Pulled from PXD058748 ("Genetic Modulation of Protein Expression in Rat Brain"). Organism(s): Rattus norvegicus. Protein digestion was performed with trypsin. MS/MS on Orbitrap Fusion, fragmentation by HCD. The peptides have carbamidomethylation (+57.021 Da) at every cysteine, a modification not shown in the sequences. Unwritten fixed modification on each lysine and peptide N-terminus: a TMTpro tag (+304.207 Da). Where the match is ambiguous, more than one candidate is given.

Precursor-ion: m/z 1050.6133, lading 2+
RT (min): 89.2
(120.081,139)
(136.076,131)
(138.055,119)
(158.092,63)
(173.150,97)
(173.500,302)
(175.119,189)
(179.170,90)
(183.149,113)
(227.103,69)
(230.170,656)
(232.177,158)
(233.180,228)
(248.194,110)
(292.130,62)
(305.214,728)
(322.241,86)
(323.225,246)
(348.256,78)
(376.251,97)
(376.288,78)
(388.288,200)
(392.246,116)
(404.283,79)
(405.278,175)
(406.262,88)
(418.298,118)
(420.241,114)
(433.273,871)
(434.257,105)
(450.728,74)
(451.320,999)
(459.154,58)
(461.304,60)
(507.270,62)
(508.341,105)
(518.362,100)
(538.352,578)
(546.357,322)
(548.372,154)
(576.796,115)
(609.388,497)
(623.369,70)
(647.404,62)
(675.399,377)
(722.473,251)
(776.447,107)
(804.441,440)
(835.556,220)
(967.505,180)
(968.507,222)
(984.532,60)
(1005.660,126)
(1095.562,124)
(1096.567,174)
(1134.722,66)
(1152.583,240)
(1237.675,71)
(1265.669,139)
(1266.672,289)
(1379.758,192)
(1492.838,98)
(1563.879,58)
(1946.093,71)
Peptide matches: {"QLEEYQGILLASK": "99%"}
PTMs: only the fixed ones; Monoisotopic mass: 2099.2124 Da; Error: -0.1 ppm; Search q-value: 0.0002; Source protein: protein-serine/threonine phosphatase (Ssh2, A0ABK0L091); Residues: 465-477; Order not shown by the fragments: none
Marked peaks: 451.32 (y1); 538.35 (y2); 609.39 (y3); 722.47 (y4); 835.56 (y5); 1005.66 (y7); 433.27 (b1); 546.36 (b2); 675.40 (b3); 804.44 (b4); 967.51 (b5); 1095.56 (b6); 1152.58 (b7); 1265.67 (b8); 405.28 (a1); 518.36 (a2); 647.40 (a3); 776.45 (a4); 1237.68 (a8); 292.13 (int YQ); 136.08 (Y immonium); 305.21 (intact tag)